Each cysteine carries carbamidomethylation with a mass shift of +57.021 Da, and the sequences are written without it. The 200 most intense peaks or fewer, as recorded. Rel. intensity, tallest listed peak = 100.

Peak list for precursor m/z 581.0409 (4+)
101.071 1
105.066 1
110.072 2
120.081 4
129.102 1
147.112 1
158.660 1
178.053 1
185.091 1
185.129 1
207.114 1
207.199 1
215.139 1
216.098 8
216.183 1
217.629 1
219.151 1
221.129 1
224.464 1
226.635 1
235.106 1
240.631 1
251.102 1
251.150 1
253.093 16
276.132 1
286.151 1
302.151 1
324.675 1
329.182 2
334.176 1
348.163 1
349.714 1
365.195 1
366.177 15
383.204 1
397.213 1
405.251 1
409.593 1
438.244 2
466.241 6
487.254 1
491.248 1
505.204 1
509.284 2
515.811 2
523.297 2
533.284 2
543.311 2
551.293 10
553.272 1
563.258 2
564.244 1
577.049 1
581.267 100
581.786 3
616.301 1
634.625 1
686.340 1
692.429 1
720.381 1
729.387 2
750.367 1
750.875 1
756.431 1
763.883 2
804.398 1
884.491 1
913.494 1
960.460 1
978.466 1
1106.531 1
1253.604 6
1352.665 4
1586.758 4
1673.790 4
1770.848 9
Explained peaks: y1 +K at 147.112; y4 +EQS at 491.248; y5+++ +K at 207.114; y6 +T at 720.381; y8 +EE at 978.466; y9 +Q at 1106.531; y10 +F at 1253.604; y11 +V at 1352.665; y12++ +F at 750.367; y13 +S at 1586.758; y14 +S at 1673.790; y15 +P at 1770.848; b2 +ER at 286.151; b3 +P at 383.204; b4++ +P at 240.631; b5 +A at 551.293; b6++ +P at 324.675; y1-H2O at 129.102; y8-H2O at 960.460; b3-H2O at 365.195; b3-NH3 at 366.177; b5-H2O at 533.284; b8-H2O at 804.398; a5 at 523.297; internal PS at 185.091; internal QS at 216.098; internal SF at 235.106; internal FQ at 276.132; internal SFV at 334.176; imm Q at 101.071; imm F at 120.081; y12++ iso1 at 750.875
Peptide call: ERPPAPSSFVFQEETKEQSK [0.99]
Modifications: none; Chemical formula: C102H157N27O35; Intensity explained: 33%; Cleavages seen: 15 of 19; Protein match: A-kinase anchor protein 12 (AKAP12, Q02952); Protein positions: 1219-1238; Organism: Homo sapiens; Residues the ladder does not order: E1-R2, E17-S19

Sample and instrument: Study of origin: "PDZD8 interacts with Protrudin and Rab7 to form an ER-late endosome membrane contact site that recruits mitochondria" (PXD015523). organism=Homo sapiens. Sample conditions: strain: HCT116; material: cells; treatment: DSP crosslinking; extract: immunoprecipitation, on-bead tryptic digest. enzyme=trypsin. What were the spectra measured on? Q Exactive Plus. Peaks come from MaxQuant's processed lists, in which most multiply charged fragments are given as 1+.